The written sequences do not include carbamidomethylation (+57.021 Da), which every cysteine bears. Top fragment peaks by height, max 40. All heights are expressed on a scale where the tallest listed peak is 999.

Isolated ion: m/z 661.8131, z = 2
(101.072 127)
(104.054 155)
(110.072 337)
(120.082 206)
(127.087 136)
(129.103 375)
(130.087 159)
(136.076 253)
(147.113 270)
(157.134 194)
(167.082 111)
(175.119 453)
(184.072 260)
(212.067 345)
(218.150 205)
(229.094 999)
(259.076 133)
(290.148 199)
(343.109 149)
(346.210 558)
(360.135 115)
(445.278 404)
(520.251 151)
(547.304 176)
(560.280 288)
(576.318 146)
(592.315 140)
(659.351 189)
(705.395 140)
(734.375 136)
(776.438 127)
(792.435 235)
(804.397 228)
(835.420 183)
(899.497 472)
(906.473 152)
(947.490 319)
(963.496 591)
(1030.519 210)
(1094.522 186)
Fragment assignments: 229.094 is b2 | 963.496 is y10 | 346.210 is y4 | 899.497 is y10-CH4SO | 445.278 is y5 | 129.103 is y1-H2O | 212.067 is b2-NH3 | 147.113 is y1 | 792.435 is y8 | 218.150 is y2 | 130.087 is y1-NH3 | 104.054 is imm(M) | 906.473 is y9 | 343.109 is b3-NH3 | 592.315 is y6 | 705.395 is y7 | 360.135 is b3
Ranking:
  NNMGNSLM[Oxidation]VGAAK - 0.99
Calculated mass: 1321.6119 Da
Error: -0.2 ppm
Share of listed intensity explained: 54%
Bonds covered: 10 of 12
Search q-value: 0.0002
Order taken from the database: G10-A11

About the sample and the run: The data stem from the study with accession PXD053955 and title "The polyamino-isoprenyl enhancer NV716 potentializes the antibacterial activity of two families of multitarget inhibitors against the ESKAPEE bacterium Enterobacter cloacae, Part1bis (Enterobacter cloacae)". The specimen is from Enterobacter cloacae. Conditions of this sample: strain: ATCC 23355; material: cell lysate; extract: streptavidin enrichment of click-labelled proteins. enzyme=trypsin. MS used: Q Exactive Plus. Fragments with a clear isotope pattern were recalculated as singly charged ions.